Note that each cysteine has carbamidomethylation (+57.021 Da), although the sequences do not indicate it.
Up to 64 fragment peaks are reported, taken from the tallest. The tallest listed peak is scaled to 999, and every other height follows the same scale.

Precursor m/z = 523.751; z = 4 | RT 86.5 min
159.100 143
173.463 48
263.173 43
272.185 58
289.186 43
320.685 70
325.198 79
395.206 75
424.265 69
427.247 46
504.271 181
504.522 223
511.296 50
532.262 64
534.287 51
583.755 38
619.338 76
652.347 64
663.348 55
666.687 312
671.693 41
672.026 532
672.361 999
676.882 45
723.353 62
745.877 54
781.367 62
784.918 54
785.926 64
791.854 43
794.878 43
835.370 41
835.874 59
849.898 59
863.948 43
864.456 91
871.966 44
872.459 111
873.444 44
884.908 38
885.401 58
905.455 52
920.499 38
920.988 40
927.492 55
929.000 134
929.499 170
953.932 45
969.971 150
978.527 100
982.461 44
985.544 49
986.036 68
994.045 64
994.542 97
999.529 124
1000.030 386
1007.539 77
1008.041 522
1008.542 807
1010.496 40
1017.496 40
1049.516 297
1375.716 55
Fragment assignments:
- 395.206: z(3) +YTK
- 532.262: z(4) +H
- 583.755: z(9)^2
- 791.854: z(13)^2
- 835.370: z(14)^2 +S
- 884.908: z(15)^2 +V
- 325.198: c(3) +GLH
- 424.265: c(4) +V
- 511.296: c(5) +S
- 927.492: c(9)
- 781.367: c(14)^2
- 849.898: c(15)^2 +H
- 835.874: z(14)^2 13C
Candidates:
1. GLHVSLSTDDPM(ox)QFHYTK (confidence 0.90)
Monoisotopic mass: 2090.9731 Da
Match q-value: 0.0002
Source protein: AMP deaminase 3 (Ampd3, O08739)
Position in protein: 654-671
Taxon: Mus musculus
Observed mass: 2090.975 Da
Order not shown by the fragments: G1-H3, L6-D9, D10-F14, Y16-K18

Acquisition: The biological source of the sample is Mus musculus. Sample details: run type: fraction series; strain: C57BL/6; material: hippocampus; extract: synaptosome fraction; treatment: DSSO cross-linking; fraction: SCX fraction 18. The digesting enzyme was trypsin. The mass spectrometer used was LTQ Orbitrap Elite, with ETD as the fragmentation method.